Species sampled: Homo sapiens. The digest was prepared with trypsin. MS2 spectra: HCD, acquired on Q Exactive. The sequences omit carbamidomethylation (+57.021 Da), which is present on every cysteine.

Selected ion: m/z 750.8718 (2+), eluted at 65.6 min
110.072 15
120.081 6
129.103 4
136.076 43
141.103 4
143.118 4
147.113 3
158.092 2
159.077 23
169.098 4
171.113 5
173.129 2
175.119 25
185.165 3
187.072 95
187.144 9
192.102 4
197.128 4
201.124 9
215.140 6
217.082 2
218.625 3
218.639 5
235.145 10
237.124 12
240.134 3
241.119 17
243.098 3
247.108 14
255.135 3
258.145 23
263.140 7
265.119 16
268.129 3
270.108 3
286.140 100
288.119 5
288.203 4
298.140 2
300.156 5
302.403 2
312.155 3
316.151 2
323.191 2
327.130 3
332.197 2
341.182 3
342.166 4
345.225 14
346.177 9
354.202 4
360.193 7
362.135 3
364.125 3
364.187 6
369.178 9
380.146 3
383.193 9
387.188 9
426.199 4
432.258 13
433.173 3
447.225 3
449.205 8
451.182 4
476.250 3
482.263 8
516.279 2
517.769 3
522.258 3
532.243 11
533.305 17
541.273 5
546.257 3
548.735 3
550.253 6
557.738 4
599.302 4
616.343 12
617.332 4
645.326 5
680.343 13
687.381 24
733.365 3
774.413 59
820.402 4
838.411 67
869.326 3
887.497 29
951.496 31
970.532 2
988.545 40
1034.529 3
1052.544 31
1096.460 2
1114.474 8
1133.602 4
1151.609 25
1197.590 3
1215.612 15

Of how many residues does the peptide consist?
14 residues in total.

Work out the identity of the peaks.
175.119: y1, 288.203: y2, 345.225: y3, 432.258: y4, 533.305: y5, 680.343: y6, 838.411: y8, 951.496: y9, 476.250: y9++, 1052.544: y10, 1215.612: y11, 187.072: b2, 286.140: b3, 449.205: b4, 550.253: b5, 158.092: y1-NH3, 516.279: y5-NH3, 616.343: y6-CH4SO, 687.381: y7-CH4SO, 733.365: y7-H2O, 774.413: y8-CH4SO, 820.402: y8-H2O, 887.497: y9-CH4SO, 988.545: y10-CH4SO, 1034.529: y10-H2O, 517.769: y10-H2O++, 1151.609: y11-CH4SO, 1197.590: y11-H2O, 599.302: y11-H2O++, 268.129: b3-H2O, 532.243: b5-H2O, 645.326: b6-H2O, 159.077: a2, 258.145: a3, 522.258: a5, 143.118: int AV-CO, 171.113: int AV, 173.129: int LS-CO, 187.144: int TL-CO, 197.128: int TL-H2O, 201.124: int LS, 215.140: int TL, 235.145: int VY-CO, 237.124: int YT-CO, 247.108: int YT-H2O, 263.140: int VY, 265.119: int YT, 346.177: int VYT-H2O, 364.187: int VYT, 136.076: Imm-Y

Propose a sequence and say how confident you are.
DAVYTLSAM[Oxidation]TSGIR (confident, 99%)

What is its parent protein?
TRIO and F-actin-binding protein (TRIOBP, Q9H2D6), residues 1862 to 1875.

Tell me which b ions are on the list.
b2, b3, b4 and b5.

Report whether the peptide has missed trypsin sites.
None were missed.

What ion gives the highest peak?
The peak at m/z 286.140 belongs to b3, i.e. the first 3 residues (DAV), charge 1+.